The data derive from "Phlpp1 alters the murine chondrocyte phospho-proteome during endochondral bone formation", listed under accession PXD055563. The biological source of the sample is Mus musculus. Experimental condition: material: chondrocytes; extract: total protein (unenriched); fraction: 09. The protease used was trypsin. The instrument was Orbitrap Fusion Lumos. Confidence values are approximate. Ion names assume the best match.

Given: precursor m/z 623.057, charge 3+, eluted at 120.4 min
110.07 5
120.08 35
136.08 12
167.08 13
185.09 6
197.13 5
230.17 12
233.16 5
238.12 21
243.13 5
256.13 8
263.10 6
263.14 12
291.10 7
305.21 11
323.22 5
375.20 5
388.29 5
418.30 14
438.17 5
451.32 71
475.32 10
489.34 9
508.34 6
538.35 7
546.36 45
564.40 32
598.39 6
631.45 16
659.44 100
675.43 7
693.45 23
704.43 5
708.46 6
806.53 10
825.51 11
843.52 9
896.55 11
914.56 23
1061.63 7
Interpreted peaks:
120.08 → imm. F
167.08 → internal-PS-H2O
185.09 → internal-PS
238.12 → internal-PSA-H2O
243.13 → internal-LE
256.13 → internal-PSA
305.21 → cleaved tag
418.30 → b1
451.32 → y1
489.34 → b2
546.36 → b3
564.40 → y2
631.45 → a4
659.44 → b4
675.43 → y3-H2O
693.45 → y3
806.53 → y4
825.51 → b6-H2O
843.52 → b6
896.55 → b7-H2O
914.56 → b7
1061.63 → b8
Rank 1: (+304.21)-IAGIPSAFLELK(+304.21) [99%]
PTMs: a TMTpro tag on the N-terminus and a TMTpro tag on K12 | Formula: C76[13C]14H149N15[15N]4O22 | Matched intensity: 80% | From protein: Serine/arginine repetitive matrix protein 1 (Srrm1, Q52KI8) | Peptide ends: one end was not made by the enzyme